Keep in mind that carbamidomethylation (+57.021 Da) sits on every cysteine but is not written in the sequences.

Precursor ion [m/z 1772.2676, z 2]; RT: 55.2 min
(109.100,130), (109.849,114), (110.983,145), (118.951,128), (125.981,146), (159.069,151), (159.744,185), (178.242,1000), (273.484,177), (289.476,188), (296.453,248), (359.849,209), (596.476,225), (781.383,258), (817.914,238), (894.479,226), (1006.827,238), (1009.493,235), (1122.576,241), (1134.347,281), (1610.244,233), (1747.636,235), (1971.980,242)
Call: FDTENVTDM[+15.9949]GSM[+15.9949]FNFCSGFTTLDLSNFNTAK [toss-up, 60%]
Observed mass: 3542.521 Da
Fragment ions: y7 at 781.383, y8 at 894.479, y9 at 1009.493, y10 at 1122.576

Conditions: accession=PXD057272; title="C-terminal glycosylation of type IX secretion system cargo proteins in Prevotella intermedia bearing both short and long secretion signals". Organism(s): Prevotella intermedia ATCC 25611 = DSM 20706. Sample details: strain: ATCC 25611; medium: brain-heart infusion and tryptic soy broth with hemin, vitamin K and cysteine; time: 24 h growth. Proteins were subjected to digestion with trypsin. The experiment used Orbitrap Fusion Lumos as its mass spectrometer.